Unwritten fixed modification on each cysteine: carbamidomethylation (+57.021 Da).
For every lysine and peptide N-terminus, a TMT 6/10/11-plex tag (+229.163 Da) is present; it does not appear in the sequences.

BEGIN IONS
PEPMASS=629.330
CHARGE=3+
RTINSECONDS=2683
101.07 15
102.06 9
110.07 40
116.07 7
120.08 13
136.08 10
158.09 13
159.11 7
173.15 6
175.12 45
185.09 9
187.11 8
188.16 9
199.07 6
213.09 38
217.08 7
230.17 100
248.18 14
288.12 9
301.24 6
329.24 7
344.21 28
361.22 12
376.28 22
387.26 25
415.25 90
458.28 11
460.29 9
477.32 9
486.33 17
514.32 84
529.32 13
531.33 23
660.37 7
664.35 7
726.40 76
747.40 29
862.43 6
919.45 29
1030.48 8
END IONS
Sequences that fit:
1. NAVPDIQGDSEAVSVR - fairly high, 90%
PTMs: only the fixed ones; Elemental formula: C76[13C]4H133N22[15N]O29; Intensity explained: 80%; Bonds covered: 12 of 15; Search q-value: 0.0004; Source protein: cAMP-dependent protein kinase inhibitor gamma (Pkig, O70139); Order not fixed by the main ion series: P4-D5, I6-Q7, S14-V15
Matched peaks:
230.17: cleaved tag
415.25: b2
514.32: b3
726.40: b5
175.12: y1
213.09: internal-PD
747.40: y7
919.45: y9
344.21: b1
387.26: a2
531.33: y5
486.33: a3
101.07: imm(Q)
158.09: y1-17
361.22: y3
460.29: y4
102.06: imm(E)
185.09: internal-PD-28
288.12: internal-SEA
187.11: internal-VS
1030.48: y10-17
159.11: internal-VS-28
217.08: internal-SE
660.37: y6
862.43: y8
199.07: internal-SE-18

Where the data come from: Taxonomy: Mus musculus. Experimental condition: material: skeletal muscle. Protein cleavage by trypsin. The data come from Q Exactive HF.